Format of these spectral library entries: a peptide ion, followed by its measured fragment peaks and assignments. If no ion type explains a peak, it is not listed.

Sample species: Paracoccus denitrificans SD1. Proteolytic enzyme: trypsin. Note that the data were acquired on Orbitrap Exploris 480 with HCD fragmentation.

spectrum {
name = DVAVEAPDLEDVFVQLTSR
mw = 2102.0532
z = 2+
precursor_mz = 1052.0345
Product m/z Relative    label
===================================
171.11      0.095       VA internal
187.11      0.106       a2
215.10      0.241       b2
228.13      0.067       VQ internal
229.12      0.061       VE internal
262.15      0.042       y2
286.14      0.583       b3
300.16      0.142       AVE internal
357.21      0.045       a4
363.20      0.064       y3
371.19      0.047       AVEA internal
385.21      0.204       b4
455.21      0.039       PDLE internal
476.28      0.059       y4
514.25      0.136       b5
570.24      0.055       PDLED internal
585.29      0.091       b6
604.34      0.109       y5
703.41      0.089       y6
759.89      0.091       y13^2
795.41      0.054       y14^2
850.48      0.156       y7
949.55      0.099       y8
1064.57     0.134       y9
1193.62     0.109       y10
1306.71     0.084       y11
1518.78     1.000       y13
1589.82     0.250       y14
1718.86     0.240       y15
}
Estimated confidence: very strong